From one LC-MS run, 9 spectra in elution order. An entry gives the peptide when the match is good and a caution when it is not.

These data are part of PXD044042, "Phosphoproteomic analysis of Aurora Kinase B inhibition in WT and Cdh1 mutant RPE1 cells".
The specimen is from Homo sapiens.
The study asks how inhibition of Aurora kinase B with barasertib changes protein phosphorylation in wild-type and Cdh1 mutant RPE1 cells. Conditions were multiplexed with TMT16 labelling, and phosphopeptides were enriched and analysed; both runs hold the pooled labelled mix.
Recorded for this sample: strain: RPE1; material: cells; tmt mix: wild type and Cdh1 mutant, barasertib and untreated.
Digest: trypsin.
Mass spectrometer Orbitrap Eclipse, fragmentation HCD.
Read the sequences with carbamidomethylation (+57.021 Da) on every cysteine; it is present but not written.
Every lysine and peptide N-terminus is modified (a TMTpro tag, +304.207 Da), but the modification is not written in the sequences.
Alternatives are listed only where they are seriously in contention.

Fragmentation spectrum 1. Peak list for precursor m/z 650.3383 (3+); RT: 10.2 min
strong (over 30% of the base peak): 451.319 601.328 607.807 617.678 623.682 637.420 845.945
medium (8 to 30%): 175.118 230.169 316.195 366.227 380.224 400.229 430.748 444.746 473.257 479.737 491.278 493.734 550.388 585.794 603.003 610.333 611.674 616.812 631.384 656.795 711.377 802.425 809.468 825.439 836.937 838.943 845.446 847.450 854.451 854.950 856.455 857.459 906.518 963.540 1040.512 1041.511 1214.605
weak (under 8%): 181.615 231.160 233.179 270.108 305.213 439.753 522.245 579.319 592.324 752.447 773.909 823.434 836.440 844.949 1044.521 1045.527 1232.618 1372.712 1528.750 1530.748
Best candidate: RTS[Phospho]QEGPGDSVK
Estimated probability: 85%
Alternatives: RT[Phospho]SQEGPGDSVK [15%]
Same sequence; the site is what is uncertain.
Precursor error: +1.0 ppm | Cleavages seen: 8 of 11 | Organism: Homo sapiens
Interpreted peaks under the best match: y1 at 451.319; y2 at 550.388; y3 at 637.420; y4 at 752.447; y5 at 809.468; y6 at 906.518; y7 at 963.540; b1^2 at 231.160; b5^2 at 493.734; b6^2 at 522.245; b9^2 at 656.795; b3-98 at 631.384; b3-98^2 at 316.195; b4-98^2 at 380.224; b5-98^2 at 444.746; b6-98^2 at 473.257; b9-98 at 1214.605; b9-98^2 at 607.807; p-98^3 at 617.678; int PGD at 270.108; whole tag at 305.213

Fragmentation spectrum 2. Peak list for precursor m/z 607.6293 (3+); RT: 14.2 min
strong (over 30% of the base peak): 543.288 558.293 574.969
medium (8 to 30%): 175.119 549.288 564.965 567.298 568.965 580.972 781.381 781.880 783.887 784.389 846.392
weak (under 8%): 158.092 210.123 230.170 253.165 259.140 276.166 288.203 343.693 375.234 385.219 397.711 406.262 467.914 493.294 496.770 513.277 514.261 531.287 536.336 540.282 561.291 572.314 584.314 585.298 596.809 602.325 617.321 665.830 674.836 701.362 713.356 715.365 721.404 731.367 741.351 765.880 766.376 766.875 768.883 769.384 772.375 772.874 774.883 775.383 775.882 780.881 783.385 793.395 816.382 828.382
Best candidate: TSDLRDEASS[Phospho]VTR
Estimated probability: 55%
Alternatives: TSDLRDEAS[Phospho]SVTR [45%]
Same sequence; the site is what is uncertain.
Organism: Homo sapiens
Interpreted peaks under the best match: y1 at 175.119; y2 at 276.166; y3 at 375.234; b1 at 406.262; b2 at 493.294; b4 at 721.404; b6^2 at 496.770; b7^2 at 561.291; b8^2 at 596.809; y1-17 at 158.092; y2-17 at 259.140; y5-98 at 531.287; y6-98 at 602.325; y7-98 at 731.367; y8-98 at 846.392; y10-98^2 at 558.293; b10-98^2 at 674.836; p-98^3 at 574.969; int DLR at 385.219; int LRDE at 514.261

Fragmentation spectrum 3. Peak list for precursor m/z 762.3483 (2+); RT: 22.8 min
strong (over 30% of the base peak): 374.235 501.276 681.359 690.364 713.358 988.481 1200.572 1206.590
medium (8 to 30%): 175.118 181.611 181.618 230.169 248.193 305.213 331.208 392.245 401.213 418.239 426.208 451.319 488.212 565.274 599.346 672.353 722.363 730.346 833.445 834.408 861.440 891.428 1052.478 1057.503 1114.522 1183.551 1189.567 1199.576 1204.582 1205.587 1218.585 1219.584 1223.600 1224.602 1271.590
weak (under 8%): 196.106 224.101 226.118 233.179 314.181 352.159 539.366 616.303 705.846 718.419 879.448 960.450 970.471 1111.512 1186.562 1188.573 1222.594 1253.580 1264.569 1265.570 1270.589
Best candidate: S[Phospho]PGAFDM[Oxidation]SGVR
Estimated probability: 90%
Alternatives: none in contention
Precursor error: +0.6 ppm | Cleavages seen: 5 of 10 | Organism: Homo sapiens
Interpreted peaks: y1 at 175.118; y3 at 331.208; y4 at 418.239; y5 at 565.274; y10 at 1052.478; y3-17 at 314.181; y4-17 at 401.213; y5-64 at 501.276; y6-64 at 616.303; y8-64 at 834.408; y9-64 at 891.428; y10-64 at 988.481; b4-98 at 599.346; b6-98 at 861.440; p-98^2 at 713.358; p-64^2 at 730.346; whole tag at 305.213

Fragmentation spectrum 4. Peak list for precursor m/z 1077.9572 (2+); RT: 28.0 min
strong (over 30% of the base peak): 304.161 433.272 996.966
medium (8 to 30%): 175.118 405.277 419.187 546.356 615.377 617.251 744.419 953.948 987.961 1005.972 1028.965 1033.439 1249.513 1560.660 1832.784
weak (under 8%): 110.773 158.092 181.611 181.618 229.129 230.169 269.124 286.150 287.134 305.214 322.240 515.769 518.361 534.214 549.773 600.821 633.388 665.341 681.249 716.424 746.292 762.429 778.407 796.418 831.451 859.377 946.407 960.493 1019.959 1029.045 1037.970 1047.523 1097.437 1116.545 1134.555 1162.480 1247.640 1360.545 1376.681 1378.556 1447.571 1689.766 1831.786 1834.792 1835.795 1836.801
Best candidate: QLSES[Phospho]ESSLEM[Oxidation]DDER
Estimated probability: 95%
Alternatives: none in contention
Precursor error: +0.1 ppm | Cleavages seen: 10 of 14 | Organism: Homo sapiens
Interpreted peaks: y1 at 175.118; y2 at 304.161; y3 at 419.187; y4 at 534.214; y5 at 681.249; y9 at 1097.437; b1 at 433.272; b2 at 546.356; b3 at 633.388; b4 at 762.429; y1-17 at 158.092; y2-18 at 286.150; y2-17 at 287.134; y5-64 at 617.251; y6-64 at 746.292; y7-64 at 859.377; y8-64 at 946.407; y9-64 at 1033.439; y10-64 at 1162.480; b3-18 at 615.377; b4-18 at 744.419; b5-98 at 831.451; b6-98 at 960.493; b7-98 at 1047.523; b8-98 at 1134.555; b9-98 at 1247.640; b10-98 at 1376.681; a1 at 405.277; a2 at 518.361; p-98^2 at 1028.965; whole tag at 305.214

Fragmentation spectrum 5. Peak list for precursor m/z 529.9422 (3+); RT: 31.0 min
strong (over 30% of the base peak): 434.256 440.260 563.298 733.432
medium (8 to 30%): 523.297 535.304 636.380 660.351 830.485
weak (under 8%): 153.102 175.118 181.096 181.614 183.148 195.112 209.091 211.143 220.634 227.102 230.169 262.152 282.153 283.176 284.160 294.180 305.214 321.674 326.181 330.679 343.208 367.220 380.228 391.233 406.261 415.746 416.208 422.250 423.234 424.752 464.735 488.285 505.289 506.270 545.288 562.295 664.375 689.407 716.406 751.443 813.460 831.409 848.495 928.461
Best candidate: EEPPPLT[Phospho]PPAR
Estimated probability: 99%
Alternatives: none in contention
Precursor error: +1.1 ppm | Cleavages seen: 7 of 10 | Organism: Homo sapiens
Interpreted peaks: y1 at 175.118; y3 at 343.208; y4 at 440.260; y4^2 at 220.634; y7 at 831.409; y7^2 at 416.208; y8 at 928.461; y8^2 at 464.735; b1 at 434.256; b2 at 563.298; b3 at 660.351; y3-17 at 326.181; y4-18 at 422.250; y4-17 at 423.234; y5-98 at 523.297; y5-98^2 at 262.152; y6-98 at 636.380; y7-98 at 733.432; y7-98^2 at 367.220; y8-98 at 830.485; y8-98^2 at 415.746; b2-18 at 545.288; a1 at 406.261; a2 at 535.304; int PL-28 at 183.148; int PP at 195.112; int EP-18 at 209.091; int PL at 211.143; int EP at 227.102; whole tag at 305.214

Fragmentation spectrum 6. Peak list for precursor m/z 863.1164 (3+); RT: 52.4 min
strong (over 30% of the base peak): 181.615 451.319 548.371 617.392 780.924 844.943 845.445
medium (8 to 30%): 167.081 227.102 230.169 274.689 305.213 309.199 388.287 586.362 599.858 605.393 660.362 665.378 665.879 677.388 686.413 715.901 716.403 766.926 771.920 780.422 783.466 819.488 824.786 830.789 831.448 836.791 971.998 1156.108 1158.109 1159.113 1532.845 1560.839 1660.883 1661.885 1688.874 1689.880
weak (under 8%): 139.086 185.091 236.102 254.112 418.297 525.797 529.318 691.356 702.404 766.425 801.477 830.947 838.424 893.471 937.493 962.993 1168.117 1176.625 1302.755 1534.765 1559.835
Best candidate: SERPPTILMTEEPSS[Phospho]PK
Estimated probability: 98%
Alternatives: none in contention
Precursor error: +0.5 ppm | Cleavages seen: 9 of 16 | Organism: Homo sapiens
Interpreted peaks: y1 at 451.319; y2 at 548.371; y2^2 at 274.689; b3 at 677.388; b8^2 at 599.858; b9^2 at 665.378; b10^2 at 715.901; b11 at 1559.835; b11^2 at 780.422; b12 at 1688.874; b12^2 at 844.943; b13^2 at 893.471; y3-98 at 617.392; y3-98^2 at 309.199; y5-98 at 801.477; b3-17 at 660.362; a12 at 1660.883; whole tag at 305.213; b9^2+i at 665.879; b10^2+i at 716.403; b11^2+i at 780.924; b12^2+i at 845.445; b11+i at 1560.839

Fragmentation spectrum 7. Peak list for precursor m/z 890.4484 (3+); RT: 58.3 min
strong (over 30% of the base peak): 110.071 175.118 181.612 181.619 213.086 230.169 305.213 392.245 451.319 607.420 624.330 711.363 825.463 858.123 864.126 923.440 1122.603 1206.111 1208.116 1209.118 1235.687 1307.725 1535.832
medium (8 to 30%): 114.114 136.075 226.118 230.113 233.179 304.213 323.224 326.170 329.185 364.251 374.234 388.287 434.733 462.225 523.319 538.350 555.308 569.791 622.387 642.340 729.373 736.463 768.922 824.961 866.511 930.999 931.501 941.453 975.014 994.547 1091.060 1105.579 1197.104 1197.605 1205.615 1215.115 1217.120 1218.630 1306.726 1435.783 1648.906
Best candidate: SYSS[Phospho]PDITQAIQEEEKR
Estimated probability: 95%
Alternatives: none in contention
Precursor error: -0.3 ppm | Cleavages seen: 13 of 16 | Organism: Homo sapiens
Interpreted peaks: y1 at 175.118; y2 at 607.420; y2^2 at 304.213; y3 at 736.463; y5 at 994.547; y6 at 1122.603; y7 at 1235.687; y8 at 1306.726; y10 at 1535.832; y11 at 1648.906; y11^2 at 824.961; y13^2 at 930.999; b1 at 392.245; b2 at 555.308; b3 at 642.340; y6-17 at 1105.579; b3-18 at 624.330; b4-98 at 711.363; b6-98 at 923.440; a1 at 364.251; int PDI at 326.170; imm Y at 136.075; whole tag at 305.213; y13^2+i at 931.501; y8+i at 1307.725

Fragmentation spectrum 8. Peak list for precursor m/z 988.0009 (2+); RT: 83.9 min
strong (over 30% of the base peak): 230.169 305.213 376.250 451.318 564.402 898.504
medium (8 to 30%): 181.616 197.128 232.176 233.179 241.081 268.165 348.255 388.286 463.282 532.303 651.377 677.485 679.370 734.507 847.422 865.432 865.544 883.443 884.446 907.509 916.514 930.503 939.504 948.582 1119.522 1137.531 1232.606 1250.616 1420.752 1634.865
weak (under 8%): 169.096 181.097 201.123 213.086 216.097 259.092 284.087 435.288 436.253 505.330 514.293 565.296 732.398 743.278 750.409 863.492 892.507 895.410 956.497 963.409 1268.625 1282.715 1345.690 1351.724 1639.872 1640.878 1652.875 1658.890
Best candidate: ASS[Phospho]FADM[Oxidation]MGILK
Estimated probability: 95%
Alternatives: none in contention
Precursor error: +1.0 ppm | Cleavages seen: 8 of 11 | Organism: Homo sapiens
Interpreted peaks: y1 at 451.318; y2 at 564.402; y3 at 677.485; y4 at 734.507; y5 at 865.544; b1 at 376.250; b2 at 463.282; b6 at 963.409; y6-64 at 948.582; b3-98 at 532.303; b4-98 at 679.370; b5-98 at 750.409; b6-98 at 865.432; a1 at 348.255; a2 at 435.288; whole tag at 305.213

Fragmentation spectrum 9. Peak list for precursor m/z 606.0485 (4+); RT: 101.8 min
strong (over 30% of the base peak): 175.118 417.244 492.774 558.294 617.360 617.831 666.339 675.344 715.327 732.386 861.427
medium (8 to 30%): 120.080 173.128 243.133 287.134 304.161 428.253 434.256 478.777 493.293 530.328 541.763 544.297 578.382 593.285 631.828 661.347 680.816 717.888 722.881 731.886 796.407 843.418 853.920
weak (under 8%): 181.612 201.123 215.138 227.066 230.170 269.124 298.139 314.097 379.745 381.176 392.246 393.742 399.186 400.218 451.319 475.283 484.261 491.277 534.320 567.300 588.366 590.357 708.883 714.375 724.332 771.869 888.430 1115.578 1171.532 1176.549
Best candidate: ERPVS[Phospho]EMFSLEDSIIER
Estimated probability: 99%
Alternatives: none in contention
Precursor error: +1.2 ppm | Cleavages seen: 13 of 16 | Organism: Homo sapiens
Interpreted peaks: y1 at 175.118; y2 at 304.161; y3 at 417.244; y4 at 530.328; y5 at 617.360; y6 at 732.386; y7 at 861.427; b1 at 434.256; b2 at 590.357; b4^2 at 393.742; b6^2 at 541.763; b8^2 at 680.816; b9^2 at 724.332; y2-17 at 287.134; y3-17 at 400.218; y6-18 at 714.375; y7-18 at 843.418; b5-98^2 at 428.253; b6-98^2 at 492.774; b7-98 at 1115.578; b7-98^2 at 558.294; b8-98^2 at 631.828; b9-98^2 at 675.344; b9-18^2 at 715.327; b10-98^2 at 731.886; b10-18^2 at 771.869; b11-98^2 at 796.407; b12-98^2 at 853.920; int SL-28 at 173.128; int SL at 201.123; int LE-28 at 215.138; int LE at 243.133; imm F at 120.080